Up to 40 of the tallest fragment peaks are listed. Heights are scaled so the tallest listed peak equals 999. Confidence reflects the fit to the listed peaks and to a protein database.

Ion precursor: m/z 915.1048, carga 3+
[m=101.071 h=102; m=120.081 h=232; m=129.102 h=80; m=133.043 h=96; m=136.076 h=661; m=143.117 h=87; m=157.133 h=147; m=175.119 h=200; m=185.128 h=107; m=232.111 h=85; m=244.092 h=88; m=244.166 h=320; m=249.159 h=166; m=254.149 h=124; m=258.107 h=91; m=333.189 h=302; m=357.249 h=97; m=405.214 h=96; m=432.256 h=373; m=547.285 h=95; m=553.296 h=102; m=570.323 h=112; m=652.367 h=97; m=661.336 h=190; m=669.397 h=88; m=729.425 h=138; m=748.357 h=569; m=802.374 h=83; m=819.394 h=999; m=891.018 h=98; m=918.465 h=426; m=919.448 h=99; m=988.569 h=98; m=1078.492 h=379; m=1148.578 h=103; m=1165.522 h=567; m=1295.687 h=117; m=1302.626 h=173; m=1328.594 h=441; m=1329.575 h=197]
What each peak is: 819.394 = y8 | 136.076 = Imm-Y | 748.357 = y7 | 1165.522 = y11 | 1328.594 = y12 | 918.465 = y9 | 1078.492 = y10 | 432.256 = y4 | 244.166 = a3 | 333.189 = y3 | 120.081 = Imm-F | 175.119 = y1 | 661.336 = y6 | 1302.626 = b13 | 157.133 = a2 | 254.149 = b3-18 | 570.323 = b6 | 185.128 = b2 | 101.071 = Imm-Q | 553.296 = b6-17 | 652.367 = b7-17 | 133.043 = Imm-C(cam) | 405.214 = int AGIY | 547.285 = y5 | 244.092 = int QD | 669.397 = b7 | 802.374 = y8-17
Ranked matches:
1. ALSLNAVDFQDAGIYSC(+57.02)VASNDVGTR (confidence 0.99)
Calculated mass: 2742.2919 Da
Error: +0.2 ppm
Organism: Mus musculus
Neutral mass: 2742.293 Da
Residues whose order the peaks leave open: A1-L2, S3-A6, D8-G13, G24-T25

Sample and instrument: The sample is from Mus musculus. The protease here was trypsin.